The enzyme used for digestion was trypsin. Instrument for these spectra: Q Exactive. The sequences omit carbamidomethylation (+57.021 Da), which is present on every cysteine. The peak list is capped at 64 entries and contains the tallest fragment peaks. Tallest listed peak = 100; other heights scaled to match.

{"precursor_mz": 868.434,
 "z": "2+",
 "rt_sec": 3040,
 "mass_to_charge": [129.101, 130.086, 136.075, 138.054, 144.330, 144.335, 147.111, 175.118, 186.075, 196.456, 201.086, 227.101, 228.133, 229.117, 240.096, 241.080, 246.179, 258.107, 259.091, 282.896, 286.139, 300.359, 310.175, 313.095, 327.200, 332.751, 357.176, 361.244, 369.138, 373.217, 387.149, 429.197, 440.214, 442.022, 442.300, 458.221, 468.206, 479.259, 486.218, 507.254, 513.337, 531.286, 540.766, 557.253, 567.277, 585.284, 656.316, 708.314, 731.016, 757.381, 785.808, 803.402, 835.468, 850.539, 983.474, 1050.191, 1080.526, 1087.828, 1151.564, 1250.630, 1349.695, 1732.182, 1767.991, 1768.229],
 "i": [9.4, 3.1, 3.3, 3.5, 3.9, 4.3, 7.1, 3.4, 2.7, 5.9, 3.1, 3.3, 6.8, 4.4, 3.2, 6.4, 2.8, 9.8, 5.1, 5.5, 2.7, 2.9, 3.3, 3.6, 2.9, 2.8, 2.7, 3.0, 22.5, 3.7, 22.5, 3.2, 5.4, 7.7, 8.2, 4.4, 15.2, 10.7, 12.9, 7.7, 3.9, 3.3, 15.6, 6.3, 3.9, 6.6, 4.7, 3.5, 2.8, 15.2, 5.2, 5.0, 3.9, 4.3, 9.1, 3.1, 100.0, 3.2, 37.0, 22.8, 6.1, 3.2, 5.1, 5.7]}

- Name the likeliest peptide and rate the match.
  EEQVVAPPEPESAPTR (fairly high)

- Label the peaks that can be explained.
  1080.526 is y10, 1151.564 is y11, 1250.630 is y12, 369.138 is b3-H2O, 387.149 is b3, 540.766 is y10++, 468.206 is b4-H2O, 757.381 is y7, 486.218 is b4, 258.107 is int EQ, 983.474 is y9, 228.133 is int QV, 585.284 is b5, 241.080 is b2-H2O, 1349.695 is y13, 259.091 is b2, 656.316 is b6, 458.221 is a4, 567.277 is b5-H2O, 373.217 is y3, 175.118 is y1, 227.101 is int PE, 531.286 is y5, 240.096 is int EQ-H2O, 327.200 is int QVV, 357.176 is int EQV

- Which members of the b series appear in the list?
  b2, b3, b4, b5 and b6.